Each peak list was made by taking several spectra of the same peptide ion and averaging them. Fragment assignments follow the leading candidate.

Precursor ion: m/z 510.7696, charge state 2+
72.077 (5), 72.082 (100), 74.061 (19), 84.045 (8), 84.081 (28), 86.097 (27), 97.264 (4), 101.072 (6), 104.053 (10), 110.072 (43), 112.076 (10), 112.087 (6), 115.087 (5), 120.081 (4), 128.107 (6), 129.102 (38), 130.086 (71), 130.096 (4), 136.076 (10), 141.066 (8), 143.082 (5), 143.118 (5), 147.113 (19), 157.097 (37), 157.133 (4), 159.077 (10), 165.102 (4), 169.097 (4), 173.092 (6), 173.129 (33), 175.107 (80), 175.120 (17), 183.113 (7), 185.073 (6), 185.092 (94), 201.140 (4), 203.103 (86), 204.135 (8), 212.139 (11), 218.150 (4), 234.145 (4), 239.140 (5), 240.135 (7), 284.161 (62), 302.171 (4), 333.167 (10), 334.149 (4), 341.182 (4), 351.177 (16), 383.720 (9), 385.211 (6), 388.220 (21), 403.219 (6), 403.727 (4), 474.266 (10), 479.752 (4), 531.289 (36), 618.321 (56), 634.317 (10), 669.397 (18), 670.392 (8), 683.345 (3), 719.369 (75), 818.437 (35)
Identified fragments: y(1) +R 175.120 | y(4) +GLQ(+0.98) 474.266 | y(5) +G 531.289 | y(6) +S 618.321 | y(7) +T 719.369 | y(8) +V 818.437 | b(2) +TT 203.103 | b(3) +V 302.171 | b(4) +T 403.219 | b(2)-H2O 185.092 | b(3)-H2O 284.161 | b(4)-H2O 385.211 | a(1) 74.061 | a(2) 175.107 | immonium V 72.082 | immonium L/I 86.097 | immonium R-NH3 112.087
Candidates, best first:
1) TTVTSGGLQ(+0.98)R (0.99)
PTMs: deamidation on Q9
Elemental formula: C41H73N13O17
Intensity explained: 56%
Bonds covered: 6 of 9
Source protein: Antigen 43 (flu, P39180)
Protein's organism: Escherichia coli

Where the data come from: The sample was taken from Escherichia coli. The fragmentation method was HCD.